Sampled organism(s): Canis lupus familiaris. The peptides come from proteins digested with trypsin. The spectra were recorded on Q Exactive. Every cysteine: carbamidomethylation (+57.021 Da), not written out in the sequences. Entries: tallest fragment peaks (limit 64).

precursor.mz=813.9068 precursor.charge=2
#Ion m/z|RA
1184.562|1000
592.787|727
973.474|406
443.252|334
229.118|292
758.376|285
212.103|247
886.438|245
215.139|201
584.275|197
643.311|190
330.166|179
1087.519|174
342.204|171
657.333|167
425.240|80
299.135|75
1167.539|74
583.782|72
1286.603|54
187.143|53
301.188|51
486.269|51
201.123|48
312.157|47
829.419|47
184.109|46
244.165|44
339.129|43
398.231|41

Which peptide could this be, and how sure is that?
LDITPNSGATGNNAGPK (firm)

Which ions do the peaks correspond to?
244.165 [y2], 301.188 [y3], 486.269 [y5], 657.333 [y7], 758.376 [y8], 829.419 [y9], 886.438 [y10], 973.474 [y11], 1087.519 [y12], 1184.562 [y13], 592.787 [y13++], 643.311 [y14++], 229.118 [b2], 342.204 [b3], 443.252 [b4], 1167.539 [y13-NH3], 583.782 [y13-H2O++], 584.275 [y13-NH3++], 425.240 [b4-H2O], 201.123 [a2], 184.109 [internal-PN-CO], 187.143 [internal-IT-CO], 212.103 [internal-PN], 215.139 [internal-IT], 299.135 [internal-PNS], 312.157 [internal-DIT-H2O], 330.166 [internal-DIT]